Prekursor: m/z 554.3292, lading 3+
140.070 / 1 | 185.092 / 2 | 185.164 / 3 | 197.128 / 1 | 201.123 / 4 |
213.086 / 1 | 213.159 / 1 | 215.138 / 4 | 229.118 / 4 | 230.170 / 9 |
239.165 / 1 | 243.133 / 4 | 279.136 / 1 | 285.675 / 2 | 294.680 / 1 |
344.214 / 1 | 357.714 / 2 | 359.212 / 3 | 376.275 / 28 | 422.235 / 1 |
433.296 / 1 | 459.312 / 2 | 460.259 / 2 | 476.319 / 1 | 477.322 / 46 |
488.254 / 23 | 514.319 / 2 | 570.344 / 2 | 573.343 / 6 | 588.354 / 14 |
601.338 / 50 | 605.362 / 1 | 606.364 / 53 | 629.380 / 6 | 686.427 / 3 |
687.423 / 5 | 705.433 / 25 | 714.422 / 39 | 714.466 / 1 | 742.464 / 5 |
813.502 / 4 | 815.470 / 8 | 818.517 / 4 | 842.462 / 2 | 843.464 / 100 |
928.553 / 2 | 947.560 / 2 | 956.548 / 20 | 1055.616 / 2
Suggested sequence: [+229.1629]-EEIIEIVETK[+229.1629]
ID confidence: 0.99
Chemical formula: C69[13C]8H131N13[15N]2O24 | Explained intensity: 93% | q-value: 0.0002 | From protein: Titin (sls, Q9I7U4) | Position in protein: 13868-13877 | Species: Drosophila melanogaster | Order taken from the database: none
Labelled peaks:
ion	m/z
y1 +K[+229.1629]	376.275
y2 +T	477.322
y2^2+	239.165
y3 +E	606.364
y4 +V	705.433
y5 +I	818.517
y6 +E	947.560
b1 +[+229.1629]-E	359.212
b2 +E	488.254
b3 +I	601.338
b4 +I	714.422
b5 +E	843.464
b6 +I	956.548
b7 +V	1055.616
y2-H2O	459.312
y3-H2O	588.354
y3-H2O^2+	294.680
y4-H2O	687.423
y4-H2O^2+	344.214
a2	460.259
a3	573.343
a4	686.427
a5	815.470
a6	928.553
internal IV-CO	185.164
internal VE-CO	201.123
internal IV	213.159
internal EI-CO	215.138
internal VE	229.118
internal EI	243.133
whole tag	230.170

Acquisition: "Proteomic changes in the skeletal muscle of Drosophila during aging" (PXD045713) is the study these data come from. Sample source (organism): Drosophila melanogaster. Sample details: run type: fraction series; strain: w1118; material: thorax (skeletal muscle), male; mixed conditions: age 1 week and 8 weeks; fraction: 5. The proteins had been digested by trypsin. Tandem mass spectra were obtained on Orbitrap Fusion by means of HCD fragmentation.